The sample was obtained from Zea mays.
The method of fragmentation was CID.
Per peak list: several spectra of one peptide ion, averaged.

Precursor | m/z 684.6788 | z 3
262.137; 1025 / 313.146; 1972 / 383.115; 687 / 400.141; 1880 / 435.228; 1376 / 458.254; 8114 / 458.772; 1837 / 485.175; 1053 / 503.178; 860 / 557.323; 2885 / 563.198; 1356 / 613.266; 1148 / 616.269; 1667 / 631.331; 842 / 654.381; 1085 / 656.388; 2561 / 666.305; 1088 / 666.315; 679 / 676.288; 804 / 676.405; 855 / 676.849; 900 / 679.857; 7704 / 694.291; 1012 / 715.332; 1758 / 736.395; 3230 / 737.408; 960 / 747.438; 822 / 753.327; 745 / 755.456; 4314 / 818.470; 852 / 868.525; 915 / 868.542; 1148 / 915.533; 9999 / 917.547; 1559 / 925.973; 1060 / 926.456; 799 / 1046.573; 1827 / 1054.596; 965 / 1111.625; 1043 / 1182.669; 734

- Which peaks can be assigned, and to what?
  internal PSQ at 313.146, b4-H2O at 400.141, y3 at 435.228, y8^2 at 458.254, b5-H2O at 563.198, y11^2 at 631.331, a6 at 666.305, b6-H2O at 676.288, y5 at 676.405, y12^2 at 679.857, b6 at 694.291, y13^2 at 736.395, y6 at 747.438, y7 at 818.470, y8 at 915.533, y16^2 at 925.973, y9 at 1046.573

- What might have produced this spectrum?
  SNDTYLPSQMPAALKPYR (secure, 99%)

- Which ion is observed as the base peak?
  m/z 915.533 = y8; the last 8 residues (PAALKPYR), charge 1+.